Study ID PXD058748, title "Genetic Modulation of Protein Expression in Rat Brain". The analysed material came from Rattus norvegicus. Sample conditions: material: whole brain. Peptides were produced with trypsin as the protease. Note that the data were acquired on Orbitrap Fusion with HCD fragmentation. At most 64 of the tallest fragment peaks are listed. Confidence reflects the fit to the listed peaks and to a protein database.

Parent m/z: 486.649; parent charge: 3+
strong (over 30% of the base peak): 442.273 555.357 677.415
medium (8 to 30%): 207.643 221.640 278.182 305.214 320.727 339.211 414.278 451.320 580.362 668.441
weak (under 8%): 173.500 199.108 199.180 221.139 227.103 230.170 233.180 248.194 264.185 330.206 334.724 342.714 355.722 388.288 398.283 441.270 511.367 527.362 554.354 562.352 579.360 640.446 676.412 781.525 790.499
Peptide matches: {"(tmtpro)-HLILPEK(tmtpro)": "confident"}
PTMs: a TMTpro tag on the N-terminus and a TMTpro tag on K7 | Elemental formula: C56[13C]14H118N12[15N]4O16 | Monoisotopic mass: 1456.9263 Da | Matched intensity: 85% | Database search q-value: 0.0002 | Protein's organism: Rattus norvegicus | Precursor neutral mass: 1456.925 Da
Peak identities: 451.320 -> y1, 580.362 -> y2, 677.415 -> y3, 339.211 -> y3++, 790.499 -> y4, 442.273 -> b1, 221.640 -> b1++, 555.357 -> b2, 278.182 -> b2++, 668.441 -> b3, 334.724 -> b3++, 781.525 -> b4, 562.352 -> y2-H2O, 330.206 -> y3-H2O++, 414.278 -> a1, 527.362 -> a2, 640.446 -> a3, 199.108 -> internal PE-CO, 227.103 -> internal PE, 305.214 -> whole tag